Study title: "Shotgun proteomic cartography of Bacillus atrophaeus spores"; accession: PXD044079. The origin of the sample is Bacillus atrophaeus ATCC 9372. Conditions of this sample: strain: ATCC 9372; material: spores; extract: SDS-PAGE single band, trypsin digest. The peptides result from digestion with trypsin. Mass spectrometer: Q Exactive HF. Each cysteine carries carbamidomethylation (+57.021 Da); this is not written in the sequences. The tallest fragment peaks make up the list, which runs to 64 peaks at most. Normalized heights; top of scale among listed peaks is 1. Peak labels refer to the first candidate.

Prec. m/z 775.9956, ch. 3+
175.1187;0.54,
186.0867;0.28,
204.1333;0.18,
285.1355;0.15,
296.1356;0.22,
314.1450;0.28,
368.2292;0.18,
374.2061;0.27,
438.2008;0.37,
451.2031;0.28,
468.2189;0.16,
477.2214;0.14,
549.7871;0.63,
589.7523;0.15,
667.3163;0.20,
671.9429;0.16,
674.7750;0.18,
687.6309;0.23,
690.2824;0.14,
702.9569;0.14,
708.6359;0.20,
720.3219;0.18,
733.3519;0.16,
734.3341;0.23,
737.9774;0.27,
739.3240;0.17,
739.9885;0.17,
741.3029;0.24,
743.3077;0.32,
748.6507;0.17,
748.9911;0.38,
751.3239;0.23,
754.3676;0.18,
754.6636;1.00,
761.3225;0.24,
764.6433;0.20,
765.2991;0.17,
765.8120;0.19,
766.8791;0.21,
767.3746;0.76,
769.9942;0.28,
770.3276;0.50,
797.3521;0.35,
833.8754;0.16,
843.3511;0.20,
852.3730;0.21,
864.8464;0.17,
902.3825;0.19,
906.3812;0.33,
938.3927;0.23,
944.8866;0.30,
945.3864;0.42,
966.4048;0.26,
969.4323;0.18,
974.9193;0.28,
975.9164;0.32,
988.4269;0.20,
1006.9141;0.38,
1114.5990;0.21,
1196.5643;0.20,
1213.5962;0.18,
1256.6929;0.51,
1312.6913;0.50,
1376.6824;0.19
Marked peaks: b2 at 186.0867 | y2 at 204.1333 | b3-H2O at 296.1356 | b3 at 314.1450 | y4 at 438.2008 | b4 at 451.2031 | b10²⁺ at 589.7523 | b12-H2O²⁺ at 674.7750 | y7-CH4SO at 733.3519 | y19³⁺ at 737.9774 | parent-CH4SO³⁺ at 754.6636 | parent-H2O³⁺ at 769.9942 | parent-NH3³⁺ at 770.3276 | y7 at 797.3521 | y15²⁺ at 864.8464 | y16²⁺ at 938.3927 | b16²⁺ at 944.8866 | b16²⁺ isotope at 945.3864 | y17-CH4SO²⁺ at 974.9193 | b17²⁺ at 988.4269 | y17²⁺ at 1006.9141
Candidates, best first:
#1 NAQHFIETAQTSYPFDSM(ox)GK + a calcium ion in place of two protons (+37.947 Da) (site open) 0.40
#2 another sequence or form 0.60